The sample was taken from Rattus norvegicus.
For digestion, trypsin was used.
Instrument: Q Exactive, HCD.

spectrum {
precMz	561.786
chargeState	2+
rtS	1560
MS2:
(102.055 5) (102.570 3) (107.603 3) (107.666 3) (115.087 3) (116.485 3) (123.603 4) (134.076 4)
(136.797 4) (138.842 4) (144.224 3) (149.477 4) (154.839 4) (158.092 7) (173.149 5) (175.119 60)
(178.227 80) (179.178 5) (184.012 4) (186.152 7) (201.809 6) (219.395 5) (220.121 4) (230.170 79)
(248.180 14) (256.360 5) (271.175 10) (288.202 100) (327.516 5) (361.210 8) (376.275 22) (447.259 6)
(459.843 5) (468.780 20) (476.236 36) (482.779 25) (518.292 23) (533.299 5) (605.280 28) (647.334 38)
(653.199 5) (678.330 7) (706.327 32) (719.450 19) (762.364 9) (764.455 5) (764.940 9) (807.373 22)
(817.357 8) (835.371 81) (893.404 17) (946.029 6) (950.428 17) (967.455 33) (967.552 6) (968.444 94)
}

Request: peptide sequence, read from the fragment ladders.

The neutral mass calculated from the precursor m/z 561.786 and charge 2+ is 1121.557 Da.

The y ladder begins at 19.018 (water plus a proton) and is read from the C-terminus:
y1 175.119: +156.101 = R
y2 288.202: +113.083 = L/I
y4 518.292: +230.090 = a gap that could be E + T, or M + V
y5 647.334: +129.042 = E
y6 762.364: +115.030 = D
Taking the last y ion from MH+ leaves 360.20 = M with the terminal +229.16

b ladder, starting at 1.007 for a proton, read from the N-terminus:
b1 361.210: +360.203 = M with the terminal +229.16
b2 476.236: +115.026 = D
b3 605.280: +129.044 = E
b4 706.327: +101.047 = T
b5 835.371: +129.044 = E
Mass difference, last b ion to MH+ minus H2O: 269.18 = a gap that could be L/I + R

The matched peptide is [+229.1629]-MDETEIR, calculated mass 1121.559 Da. The ladders do not distinguish L from I.

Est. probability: 99%
Annotated peaks: 102.055 imm E; 158.092 y1-NH3; 175.119 y1; 230.170 cleaved tag; 271.175 y2-NH3; 288.202 y2; 361.210 b1; 476.236 b2; 518.292 y4; 605.280 b3; 647.334 y5; 678.330 a4; 706.327 b4; 762.364 y6; 807.373 a5; 817.357 b5-H2O; 835.371 b5